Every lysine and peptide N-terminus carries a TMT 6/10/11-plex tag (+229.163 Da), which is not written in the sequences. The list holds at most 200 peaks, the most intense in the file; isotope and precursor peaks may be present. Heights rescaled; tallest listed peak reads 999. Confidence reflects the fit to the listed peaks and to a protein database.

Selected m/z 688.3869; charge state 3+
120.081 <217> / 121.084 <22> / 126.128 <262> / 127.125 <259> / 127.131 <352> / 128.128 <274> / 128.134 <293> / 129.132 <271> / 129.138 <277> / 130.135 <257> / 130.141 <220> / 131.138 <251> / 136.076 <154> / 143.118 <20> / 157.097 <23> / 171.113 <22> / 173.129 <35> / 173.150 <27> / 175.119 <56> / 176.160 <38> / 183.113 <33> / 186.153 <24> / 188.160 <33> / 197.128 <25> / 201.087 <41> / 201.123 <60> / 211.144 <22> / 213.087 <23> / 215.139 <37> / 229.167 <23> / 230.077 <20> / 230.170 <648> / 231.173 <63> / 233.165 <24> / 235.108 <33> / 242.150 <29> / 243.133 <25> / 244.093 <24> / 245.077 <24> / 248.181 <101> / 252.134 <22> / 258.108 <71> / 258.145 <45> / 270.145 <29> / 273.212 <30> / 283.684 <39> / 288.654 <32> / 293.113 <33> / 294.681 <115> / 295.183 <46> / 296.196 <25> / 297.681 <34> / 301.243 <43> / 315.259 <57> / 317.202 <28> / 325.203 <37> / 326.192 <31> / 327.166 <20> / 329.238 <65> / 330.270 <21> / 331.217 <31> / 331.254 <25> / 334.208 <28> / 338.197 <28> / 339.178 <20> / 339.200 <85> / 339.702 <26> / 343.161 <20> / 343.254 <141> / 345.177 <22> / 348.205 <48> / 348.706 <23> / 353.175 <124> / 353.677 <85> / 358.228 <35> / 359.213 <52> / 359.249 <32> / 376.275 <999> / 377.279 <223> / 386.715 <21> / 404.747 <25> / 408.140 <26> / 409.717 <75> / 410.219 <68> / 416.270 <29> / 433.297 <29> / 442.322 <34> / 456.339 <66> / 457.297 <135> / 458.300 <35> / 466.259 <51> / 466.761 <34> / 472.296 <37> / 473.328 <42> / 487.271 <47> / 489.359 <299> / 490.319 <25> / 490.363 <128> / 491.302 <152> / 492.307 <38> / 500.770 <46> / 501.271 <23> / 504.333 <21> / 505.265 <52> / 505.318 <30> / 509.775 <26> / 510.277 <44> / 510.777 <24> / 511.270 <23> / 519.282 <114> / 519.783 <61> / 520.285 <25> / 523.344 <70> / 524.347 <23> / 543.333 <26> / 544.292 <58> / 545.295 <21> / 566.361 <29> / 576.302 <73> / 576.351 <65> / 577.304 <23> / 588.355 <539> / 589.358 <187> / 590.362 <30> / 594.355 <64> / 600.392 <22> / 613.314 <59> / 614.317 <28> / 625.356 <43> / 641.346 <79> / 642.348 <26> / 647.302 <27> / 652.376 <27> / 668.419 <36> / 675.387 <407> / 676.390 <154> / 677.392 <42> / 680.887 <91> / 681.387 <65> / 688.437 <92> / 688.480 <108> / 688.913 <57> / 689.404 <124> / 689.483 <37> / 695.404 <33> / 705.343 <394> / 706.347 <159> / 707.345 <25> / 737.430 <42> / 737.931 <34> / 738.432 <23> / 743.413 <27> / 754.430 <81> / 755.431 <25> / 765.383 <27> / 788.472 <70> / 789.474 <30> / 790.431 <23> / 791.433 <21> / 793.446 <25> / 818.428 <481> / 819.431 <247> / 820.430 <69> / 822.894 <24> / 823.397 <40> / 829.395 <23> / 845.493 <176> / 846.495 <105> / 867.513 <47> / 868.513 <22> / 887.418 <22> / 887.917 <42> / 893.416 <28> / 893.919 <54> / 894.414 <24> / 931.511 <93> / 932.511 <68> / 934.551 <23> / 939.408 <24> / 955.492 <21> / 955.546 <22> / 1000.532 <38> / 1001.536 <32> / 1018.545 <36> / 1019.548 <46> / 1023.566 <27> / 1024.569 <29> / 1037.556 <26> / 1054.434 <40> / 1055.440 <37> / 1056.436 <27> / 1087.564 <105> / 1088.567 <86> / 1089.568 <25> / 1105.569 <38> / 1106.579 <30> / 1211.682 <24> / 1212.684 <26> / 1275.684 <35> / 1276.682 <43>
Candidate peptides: {"QM(ox)AEILSSLGISPDK": "very high"}
Modified residues: oxidation on M2; Chemical formula: C84[13C]8H157N19[15N]2O29S; Calculated mass: 2062.1386 Da; Explained intensity: 62%; Bond coverage: 14 of 14
Peak labels:
- reporter ion, 126.128
- reporter ion, 127.125
- reporter ion, 127.131
- reporter ion, 128.128
- reporter ion, 128.134
- reporter ion, 129.132
- reporter ion, 129.138
- reporter ion, 130.135
- reporter ion, 130.141
- reporter ion, 131.138
- internal LG-CO, 143.118
- internal LG, 171.113
- internal LS-CO, 173.129
- internal LS-H2O, 183.113
- internal AE, 201.087
- internal LS, 201.123
- internal PD, 213.087
- internal EI-CO, 215.139
- intact tag, 230.170
- intact tag 13C, 231.173
- internal EI, 243.133
- internal SLG, 258.145
- y3++, 294.681
- y3++ 13C, 295.183
- y4++, 338.197
- internal SSLG, 345.177
- b1+, 358.228
- y1-NH3+, 359.249
- y1+, 376.275
- y1+ 13C, 377.279
- y2+, 491.302
- y2+ 13C, 492.307
- b2+, 505.265
- b3+, 576.302
- b3+ 13C, 577.304
- y3+, 588.355
- y3+ 13C, 589.358
- y3+ 13C2, 590.362
- b4-CH4SO+, 641.346
- b4-CH4SO+ 13C, 642.348
- y4+, 675.387
- y4+ 13C, 676.390
- y4+ 13C2, 677.392
- b4+, 705.343
- b4+ 13C, 706.347
- b4+ 13C2, 707.345
- b5-CH4SO+, 754.430
- b5-CH4SO+ 13C, 755.431
- y5+, 788.472
- y5+ 13C, 789.474
- a5+, 790.431
- a5+ 13C, 791.433
- b5+, 818.428
- b5+ 13C, 819.431
- b5+ 13C2, 820.430
- y6+, 845.493
- y6+ 13C, 846.495
- b6-CH4SO+, 867.513
- b6-CH4SO+ 13C, 868.513
- b6+, 931.511
- b6+ 13C, 932.511
- b7-H2O+, 1000.532
- b7-H2O+ 13C, 1001.536
- b7+, 1018.545
- b8-H2O+, 1087.564
- b8-H2O+ 13C, 1088.567
- b8-H2O+ 13C2, 1089.568
- b8+, 1105.569
- b8+ 13C, 1106.579
- b10-CH4SO+, 1211.682
- b10-CH4SO+ 13C, 1212.684
- b10+, 1275.684
- b10+ 13C, 1276.682

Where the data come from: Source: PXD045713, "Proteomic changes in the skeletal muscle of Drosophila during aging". Organism of origin: Drosophila melanogaster. The study asks how the skeletal muscle proteome of Drosophila changes with age, as part of work on the ubiquitin-conjugating enzyme UBE2D/eff in proteostasis. Thoraces from young (1-week) and old (8-week) male w1118 flies (5 biological replicates each) were TMT-labelled, pooled and fractionated, so every run holds all samples. The sample: run type: fraction series; strain: w1118; material: thorax (skeletal muscle), male; mixed conditions: age 1 week and 8 weeks; fraction: 12. The peptides come from proteins digested with trypsin. Data were collected with HCD fragmentation on Orbitrap Fusion.